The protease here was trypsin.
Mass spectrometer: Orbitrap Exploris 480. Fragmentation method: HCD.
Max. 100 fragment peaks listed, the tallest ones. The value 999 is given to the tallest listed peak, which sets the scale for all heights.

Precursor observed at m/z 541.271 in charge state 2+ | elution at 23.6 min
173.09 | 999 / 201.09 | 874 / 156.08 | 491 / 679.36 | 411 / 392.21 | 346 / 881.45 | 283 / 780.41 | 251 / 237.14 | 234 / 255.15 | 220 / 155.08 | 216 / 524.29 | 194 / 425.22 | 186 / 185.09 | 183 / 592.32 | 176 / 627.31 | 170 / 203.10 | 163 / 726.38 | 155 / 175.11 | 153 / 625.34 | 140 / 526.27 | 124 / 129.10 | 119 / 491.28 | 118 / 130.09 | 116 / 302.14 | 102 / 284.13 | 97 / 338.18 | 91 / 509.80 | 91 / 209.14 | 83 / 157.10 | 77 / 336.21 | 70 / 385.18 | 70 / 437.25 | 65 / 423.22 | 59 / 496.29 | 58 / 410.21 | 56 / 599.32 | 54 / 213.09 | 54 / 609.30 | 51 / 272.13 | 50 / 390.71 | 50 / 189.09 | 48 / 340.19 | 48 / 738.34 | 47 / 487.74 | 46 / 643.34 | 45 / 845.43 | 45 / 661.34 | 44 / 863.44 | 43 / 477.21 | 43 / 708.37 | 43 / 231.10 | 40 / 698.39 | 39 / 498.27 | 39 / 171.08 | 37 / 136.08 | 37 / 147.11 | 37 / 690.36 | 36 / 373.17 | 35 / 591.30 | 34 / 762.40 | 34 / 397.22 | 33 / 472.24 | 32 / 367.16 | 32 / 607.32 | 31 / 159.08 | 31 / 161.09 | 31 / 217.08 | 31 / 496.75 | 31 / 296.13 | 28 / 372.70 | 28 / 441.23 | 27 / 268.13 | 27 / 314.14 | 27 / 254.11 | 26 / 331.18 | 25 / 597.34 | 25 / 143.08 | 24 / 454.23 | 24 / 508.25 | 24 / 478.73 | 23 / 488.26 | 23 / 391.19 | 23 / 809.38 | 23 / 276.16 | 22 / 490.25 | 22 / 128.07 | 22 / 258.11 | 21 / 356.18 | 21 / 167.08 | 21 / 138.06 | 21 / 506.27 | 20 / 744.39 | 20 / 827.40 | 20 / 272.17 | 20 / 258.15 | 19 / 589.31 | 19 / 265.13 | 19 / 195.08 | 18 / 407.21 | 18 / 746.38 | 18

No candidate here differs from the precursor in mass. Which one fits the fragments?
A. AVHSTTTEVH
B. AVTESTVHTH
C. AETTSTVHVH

Answer C: AETTSTVHVH.

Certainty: high
Fragment matches: 156.08 [y1], 255.15 [y2], 392.21 [y3], 491.28 [y4], 592.32 [y5], 679.36 [y6], 780.41 [y7], 390.71 [y7 2+], 881.45 [y8], 441.23 [y8 2+], 201.09 [b2], 302.14 [b3], 827.40 [b8], 237.14 [y2-H2O], 661.34 [y6-H2O], 331.18 [y6-H2O 2+], 762.40 [y7-H2O], 863.44 [y8-H2O], 496.75 [y9-H2O 2+], 284.13 [b3-H2O], 385.18 [b4-H2O], 809.38 [b8-H2O], 173.09 [a2], 161.09 [internal-TS-CO], 171.08 [internal-TS-H2O], 175.11 [internal-TT-CO], 185.09 [internal-TT-H2O], 189.09 [internal-TS], 203.10 [internal-TT], 213.09 [internal-ET-H2O], 231.10 [internal-ET], 336.21 [internal-VHV], 338.18 [internal-TVH], 425.22 [internal-STVH], 437.25 [internal-TVHV]